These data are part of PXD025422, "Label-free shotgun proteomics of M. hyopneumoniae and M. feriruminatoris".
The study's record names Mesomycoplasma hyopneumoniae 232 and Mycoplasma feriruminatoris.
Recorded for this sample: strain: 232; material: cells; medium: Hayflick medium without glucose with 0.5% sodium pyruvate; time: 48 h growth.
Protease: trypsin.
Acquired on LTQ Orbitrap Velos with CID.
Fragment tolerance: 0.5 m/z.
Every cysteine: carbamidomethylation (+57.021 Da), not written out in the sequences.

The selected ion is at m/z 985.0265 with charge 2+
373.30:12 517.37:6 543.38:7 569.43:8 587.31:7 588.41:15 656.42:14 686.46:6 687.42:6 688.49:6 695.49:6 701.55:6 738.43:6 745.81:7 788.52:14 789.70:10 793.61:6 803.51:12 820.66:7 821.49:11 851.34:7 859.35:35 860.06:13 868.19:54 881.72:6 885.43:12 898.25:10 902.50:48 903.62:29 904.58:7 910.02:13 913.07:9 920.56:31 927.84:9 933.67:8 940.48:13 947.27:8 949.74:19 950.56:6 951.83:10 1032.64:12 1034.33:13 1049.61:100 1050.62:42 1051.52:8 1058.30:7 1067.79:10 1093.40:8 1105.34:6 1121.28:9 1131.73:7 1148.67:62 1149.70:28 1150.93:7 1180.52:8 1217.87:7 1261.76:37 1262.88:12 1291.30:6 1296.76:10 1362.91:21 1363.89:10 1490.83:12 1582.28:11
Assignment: FSPFQTLVFNSLAQEIK (secure)
Chemical formula: C93H141N21O26
Calculated monoisotopic mass: 1968.0357 Da
Bond coverage: 11 of 16
From protein: Uncharacterized protein (mhp313, Q600Z0)
Organism: Mesomycoplasma hyopneumoniae
Fragment annotation:
517.37 → y4
588.41 → y5
701.55 → y6
788.52 → y7
902.50 → y8
1049.61 → y9
1148.67 → y10
1261.76 → y11
1362.91 → y12
1490.83 → y13
868.19 → y15++
821.49 → b7
920.56 → b8
885.43 → y8-NH3
1032.64 → y9-NH3
1131.73 → y10-NH3
803.51 → b7-H2O
793.61 → a7
903.62 → y8 isotope
1050.62 → y9 isotope
1149.70 → y10 isotope
1262.88 → y11 isotope
1363.89 → y12 isotope